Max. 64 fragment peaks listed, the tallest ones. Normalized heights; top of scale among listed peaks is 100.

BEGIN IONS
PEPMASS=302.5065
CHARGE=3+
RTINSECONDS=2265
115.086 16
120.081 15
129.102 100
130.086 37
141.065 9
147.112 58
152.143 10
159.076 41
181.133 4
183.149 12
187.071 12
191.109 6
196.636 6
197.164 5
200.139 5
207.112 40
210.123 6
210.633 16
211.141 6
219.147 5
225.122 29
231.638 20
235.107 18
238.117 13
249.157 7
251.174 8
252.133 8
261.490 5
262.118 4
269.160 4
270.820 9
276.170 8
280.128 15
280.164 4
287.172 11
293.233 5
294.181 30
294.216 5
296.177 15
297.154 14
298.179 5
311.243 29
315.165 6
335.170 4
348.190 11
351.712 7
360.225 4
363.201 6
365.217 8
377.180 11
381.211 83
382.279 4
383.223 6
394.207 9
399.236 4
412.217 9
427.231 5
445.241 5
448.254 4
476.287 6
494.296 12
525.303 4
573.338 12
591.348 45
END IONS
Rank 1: N[Deamidated]AKPLSFK
Confidence: near certain, 99%
Bonds covered: 6 of 7
Organism: Homo sapiens
Measured neutral mass: 904.498 Da
Residues whose order the peaks leave open: N1-A2
Labelled peaks: 120.081 imm. F | 129.102 y1-H2O | 130.086 y1-NH3 | 147.112 y1 | 159.076 a2 | 183.149 PL-CO internal | 187.071 b2 | 191.109 y3++ | 200.139 AK internal | 207.112 SF-CO internal | 211.141 PL internal | 235.107 SF internal | 276.170 y2-H2O | 287.172 a3 | 294.181 y2 | 296.177 y5++ | 297.154 b3-H2O | 315.165 b3 | 348.190 LSF internal | 351.712 y6-NH3++ | 360.225 y6++ | 363.201 y3-H2O | 381.211 y3 | 394.207 b4-H2O | 412.217 b4 | 445.241 PLSF internal | 476.287 y4-H2O | 494.296 y4 | 525.303 b5 | 573.338 y5-H2O | 591.348 y5

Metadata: Material from Homo sapiens was analysed. Proteins were proteolysed with trypsin. The method of fragmentation was HCD.